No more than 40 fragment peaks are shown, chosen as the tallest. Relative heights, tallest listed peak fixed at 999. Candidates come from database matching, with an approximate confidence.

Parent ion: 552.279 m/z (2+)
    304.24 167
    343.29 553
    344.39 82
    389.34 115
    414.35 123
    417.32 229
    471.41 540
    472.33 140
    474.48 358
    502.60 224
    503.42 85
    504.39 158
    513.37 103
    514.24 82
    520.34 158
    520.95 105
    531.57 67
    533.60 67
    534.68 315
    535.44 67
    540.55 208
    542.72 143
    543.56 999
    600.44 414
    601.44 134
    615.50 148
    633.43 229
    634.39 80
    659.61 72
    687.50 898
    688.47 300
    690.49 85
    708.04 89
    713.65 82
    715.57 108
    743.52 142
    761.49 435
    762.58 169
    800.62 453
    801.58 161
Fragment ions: 343.29 = y3 +PAR; 414.35 = y4 +A; 471.41 = y5 +G; 600.44 = y6 +E; 687.50 = y7 +S; 800.62 = y8 +I; 474.48 = y9++ +M[+15.9949]; 304.24 = b3 +VGM[+15.9949]; 417.32 = b4 +I; 504.39 = b5 +S; 633.43 = b6 +E; 690.49 = b7 +G; 761.49 = b8 +A; 615.50 = b6-H2O; 743.52 = b8-H2O; 389.34 = a4; 543.56 = precursor-H2O++; 472.33 = y5 isotope; 601.44 = y6 isotope; 634.39 = b6 isotope; 688.47 = y7 isotope; 762.58 = b8 isotope; 801.58 = y8 isotope
Call: VGM[+15.9949]ISEGAPAR
Reliability: 0.99
Modified residues: oxidation on M3
Theoretical neutral mass: 1102.5441 Da
Intensity explained: 77%
Cleavages seen: 7 of 10
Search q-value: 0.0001
Order taken from the database: V1-G2, P9-R11

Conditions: The sample material stems from Selaginella moellendorffii. Recorded for this sample: run type: fraction series; material: green tissue; extract: native protein extract, size exclusion chromatography; fraction: SEC fraction 26. The peptides come from proteins digested with trypsin. Instrument: Orbitrap Fusion Lumos. Fragments were measured at unit resolution, so match them within 0.5 m/z.